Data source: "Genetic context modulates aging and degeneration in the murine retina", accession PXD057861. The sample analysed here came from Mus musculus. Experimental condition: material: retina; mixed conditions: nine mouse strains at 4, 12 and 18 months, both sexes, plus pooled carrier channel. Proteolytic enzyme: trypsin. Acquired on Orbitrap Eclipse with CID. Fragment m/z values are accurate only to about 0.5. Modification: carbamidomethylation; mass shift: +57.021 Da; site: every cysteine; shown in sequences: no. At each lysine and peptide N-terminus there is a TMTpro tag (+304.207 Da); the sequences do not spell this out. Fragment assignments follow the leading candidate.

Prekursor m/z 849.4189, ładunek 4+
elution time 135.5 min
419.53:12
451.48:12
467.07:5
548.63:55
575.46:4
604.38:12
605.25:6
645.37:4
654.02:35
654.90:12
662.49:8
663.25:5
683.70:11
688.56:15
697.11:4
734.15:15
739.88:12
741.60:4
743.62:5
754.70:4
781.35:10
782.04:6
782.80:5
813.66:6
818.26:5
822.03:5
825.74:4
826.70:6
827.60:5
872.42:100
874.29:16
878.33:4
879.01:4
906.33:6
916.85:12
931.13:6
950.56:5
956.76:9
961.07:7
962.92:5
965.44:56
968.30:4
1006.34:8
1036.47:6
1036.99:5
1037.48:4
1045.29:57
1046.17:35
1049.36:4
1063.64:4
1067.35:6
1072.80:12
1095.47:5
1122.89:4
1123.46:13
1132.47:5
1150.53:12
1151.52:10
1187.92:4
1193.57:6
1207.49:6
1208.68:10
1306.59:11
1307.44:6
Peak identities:
451.48: y1 +K
548.63: y2 +P
662.49: y3 +N
872.42: y13++
965.44: y14++ +W
1045.29: y15++ +C
1123.46: y17++ +GV
1187.92: y18++ +E
419.53: b1 +N
645.37: b3 +PE
874.29: b6 +GGD
1150.53: b8 +FE
1207.49: b9 +G
604.38: b9++
1306.59: b10 +V
654.02: b10++
734.15: b11++ +C
1151.52: b8 M+1
1307.44: b10 M+1
Match: NPEGGDFEGVCWPGLSSYLDFTNPK - confident
PTMs: only the fixed ones
Elemental formula: C141[13C]14H226N32[15N]4O47S
Intensity explained: 58%
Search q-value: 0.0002
From protein: Neutral alpha-glucosidase C (Ganc, Q8BVW0)
Protein positions: 445-469
Taxon: Mus musculus
Observed mass: 3393.646 Da
Stretches of unproven order: P2-E3, G4-D6, P13-T22